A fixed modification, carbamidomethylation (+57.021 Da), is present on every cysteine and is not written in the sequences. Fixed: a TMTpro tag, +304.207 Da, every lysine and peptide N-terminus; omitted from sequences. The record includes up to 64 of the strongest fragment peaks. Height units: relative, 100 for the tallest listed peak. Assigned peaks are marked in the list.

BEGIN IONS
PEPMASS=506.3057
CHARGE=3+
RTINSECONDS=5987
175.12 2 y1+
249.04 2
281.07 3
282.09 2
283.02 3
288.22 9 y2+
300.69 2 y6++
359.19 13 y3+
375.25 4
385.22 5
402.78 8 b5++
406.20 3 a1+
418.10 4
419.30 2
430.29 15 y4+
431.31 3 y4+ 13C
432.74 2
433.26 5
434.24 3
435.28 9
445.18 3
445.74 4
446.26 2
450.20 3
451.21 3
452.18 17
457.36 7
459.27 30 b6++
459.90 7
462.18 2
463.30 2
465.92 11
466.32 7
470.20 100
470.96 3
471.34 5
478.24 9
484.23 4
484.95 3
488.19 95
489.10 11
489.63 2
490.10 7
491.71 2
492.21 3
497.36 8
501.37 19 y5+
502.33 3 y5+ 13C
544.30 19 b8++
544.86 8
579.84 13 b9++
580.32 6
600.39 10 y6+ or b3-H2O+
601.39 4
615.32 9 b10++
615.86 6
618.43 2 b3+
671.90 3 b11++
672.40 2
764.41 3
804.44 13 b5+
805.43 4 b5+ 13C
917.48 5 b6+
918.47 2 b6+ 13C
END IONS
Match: EALEGLVAAALR, probable
PTMs: only the fixed ones
Formula: C61[13C]7H118N16[15N]2O20
Theoretical neutral mass: 1515.8945 Da
Error: +0.5 ppm
Backbone bonds with an ion: 8 of 11
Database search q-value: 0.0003
Protein: Transcriptional regulator, TetR family (KY5_0107c, A0A291Q0U8)
Position in protein: 174-185
Measured neutral mass: 1515.895 Da

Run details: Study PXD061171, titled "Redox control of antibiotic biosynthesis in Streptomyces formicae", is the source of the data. Material from Streptomyces formicae was analysed. Sample conditions: material: whole-cell biomass; medium: SFM agar; time: 5 days growth. Protease for the digest: trypsin. Instrument used: Orbitrap Eclipse. Fragmentation used: CID. Fragment m/z values are accurate only to about 0.5.